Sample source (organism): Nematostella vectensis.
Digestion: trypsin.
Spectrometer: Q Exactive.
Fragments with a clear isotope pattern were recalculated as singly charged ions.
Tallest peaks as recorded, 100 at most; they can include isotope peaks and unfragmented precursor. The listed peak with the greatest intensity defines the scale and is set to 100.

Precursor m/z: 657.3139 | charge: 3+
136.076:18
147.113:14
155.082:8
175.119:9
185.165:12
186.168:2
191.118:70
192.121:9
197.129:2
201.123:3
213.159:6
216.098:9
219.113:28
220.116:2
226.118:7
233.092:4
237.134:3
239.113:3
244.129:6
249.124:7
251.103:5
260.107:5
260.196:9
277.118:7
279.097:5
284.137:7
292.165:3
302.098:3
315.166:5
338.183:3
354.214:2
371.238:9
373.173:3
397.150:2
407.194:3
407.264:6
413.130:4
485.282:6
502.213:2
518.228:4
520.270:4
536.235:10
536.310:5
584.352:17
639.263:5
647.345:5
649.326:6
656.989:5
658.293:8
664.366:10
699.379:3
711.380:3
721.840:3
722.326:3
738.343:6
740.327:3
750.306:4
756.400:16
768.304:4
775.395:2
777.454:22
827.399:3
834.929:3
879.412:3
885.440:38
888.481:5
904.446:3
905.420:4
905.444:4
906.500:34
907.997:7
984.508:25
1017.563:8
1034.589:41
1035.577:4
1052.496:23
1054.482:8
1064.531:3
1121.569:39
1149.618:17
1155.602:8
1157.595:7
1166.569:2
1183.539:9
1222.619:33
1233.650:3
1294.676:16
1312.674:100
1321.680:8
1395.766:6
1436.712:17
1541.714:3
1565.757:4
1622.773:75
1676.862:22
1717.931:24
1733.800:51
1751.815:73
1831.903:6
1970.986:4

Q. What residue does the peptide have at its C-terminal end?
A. R = arginine.

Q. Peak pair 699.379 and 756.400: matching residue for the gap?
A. Between the peaks lies a gap of 57.021, matching glycine (G), for which the residue mass is 57.021.

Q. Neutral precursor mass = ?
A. Subtract 1.00728 from the m/z and multiply the result by 3: 1968.920 Da.

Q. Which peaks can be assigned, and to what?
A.
175.119 → y1
191.118 → a2
192.121 → a2 M+1
197.129 → internal PV
201.123 → internal VT
219.113 → b2
220.116 → b2 M+1
237.134 → internal HV
239.113 → internal TH
249.124 → internal FE-CO
277.118 → internal FE
302.098 → internal GED
338.183 → internal VTH
354.214 → y3-NH3
371.238 → y3
485.282 → y4
584.352 → y5
699.379 → y6
756.400 → y7
885.440 → y8
984.508 → y9
1121.569 → y10
1222.619 → y11
1321.680 → y12
1436.712 → y13
1565.757 → y14
1622.773 → y15
1733.800 → y16-H2O
1751.815 → y16

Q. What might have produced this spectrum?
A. AFEGEDVTHVEGDVNPVR (0.99)

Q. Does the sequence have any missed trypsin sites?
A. The peptide contains none.

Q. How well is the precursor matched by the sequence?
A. Calculated m/z 657.3132 implies an error of +1.1 ppm.

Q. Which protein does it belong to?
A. Obg-like ATPase 1 (NEMVEDRAFT_v1g164749, A7S018), residues 119 to 136.

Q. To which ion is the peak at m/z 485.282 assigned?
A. Peak at m/z 485.282, assigned y4: the last 4 residues (NPVR), charge 1+.